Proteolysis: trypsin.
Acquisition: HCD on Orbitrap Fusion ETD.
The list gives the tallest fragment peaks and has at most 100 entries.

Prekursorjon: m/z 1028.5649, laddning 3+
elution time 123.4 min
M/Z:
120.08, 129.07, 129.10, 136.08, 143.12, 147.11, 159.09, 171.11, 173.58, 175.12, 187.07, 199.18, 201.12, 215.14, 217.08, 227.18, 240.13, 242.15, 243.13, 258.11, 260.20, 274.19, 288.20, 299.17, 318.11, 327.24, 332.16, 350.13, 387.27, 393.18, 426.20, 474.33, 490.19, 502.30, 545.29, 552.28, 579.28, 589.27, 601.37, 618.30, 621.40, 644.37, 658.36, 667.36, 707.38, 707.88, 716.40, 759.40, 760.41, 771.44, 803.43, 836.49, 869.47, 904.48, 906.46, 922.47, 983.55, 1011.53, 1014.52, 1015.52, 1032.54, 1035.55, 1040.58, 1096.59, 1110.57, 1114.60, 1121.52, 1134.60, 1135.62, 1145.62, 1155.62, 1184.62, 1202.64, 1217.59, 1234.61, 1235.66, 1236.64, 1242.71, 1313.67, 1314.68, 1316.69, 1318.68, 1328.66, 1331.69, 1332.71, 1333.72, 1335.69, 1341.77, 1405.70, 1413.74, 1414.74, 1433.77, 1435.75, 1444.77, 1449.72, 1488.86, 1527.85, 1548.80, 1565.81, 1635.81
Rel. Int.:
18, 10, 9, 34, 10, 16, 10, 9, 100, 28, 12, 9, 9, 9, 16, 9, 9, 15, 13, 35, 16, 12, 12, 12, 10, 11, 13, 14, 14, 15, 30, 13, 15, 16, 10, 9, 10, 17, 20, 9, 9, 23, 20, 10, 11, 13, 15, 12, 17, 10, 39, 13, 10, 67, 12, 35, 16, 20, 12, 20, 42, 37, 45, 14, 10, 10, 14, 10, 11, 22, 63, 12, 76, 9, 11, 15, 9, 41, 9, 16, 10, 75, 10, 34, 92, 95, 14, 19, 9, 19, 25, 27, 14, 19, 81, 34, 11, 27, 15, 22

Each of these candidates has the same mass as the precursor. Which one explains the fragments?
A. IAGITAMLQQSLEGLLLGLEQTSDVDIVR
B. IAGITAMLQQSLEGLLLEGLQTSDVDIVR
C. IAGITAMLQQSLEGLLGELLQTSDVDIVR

Option B, IAGITAMLQQSLEGLLLEGLQTSDVDIVR.

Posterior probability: 99%
Interpreted peaks:
y1: 175.12
y2: 274.19
y3: 387.27
y4: 502.30
y5: 601.37
y6: 716.40
y7: 803.43
y8: 904.48
y9: 1032.54
y10: 1145.62
y11: 1202.64
y12: 1331.69
y13: 1444.77
y24^2: 1314.68
b3: 242.15
b7: 658.36
b8: 771.44
b11: 1114.60
b14: 1413.74
y9-18: 1014.52
y9-17: 1015.52
y11-18: 1184.62
y12-18: 1313.67
b11-18: 1096.59
int(GLQ): 299.17
b14 isotope: 1414.74
Apparently also in the isolation window: AGEYSVMYDGFNTFTILK [z=2] - b2 129.07, y1 147.11, b3 258.11, y2 260.20, y4 474.33, y5 621.40, y7 836.49, y9 1040.58, y11 1318.68, y12 1449.72, y14 1635.81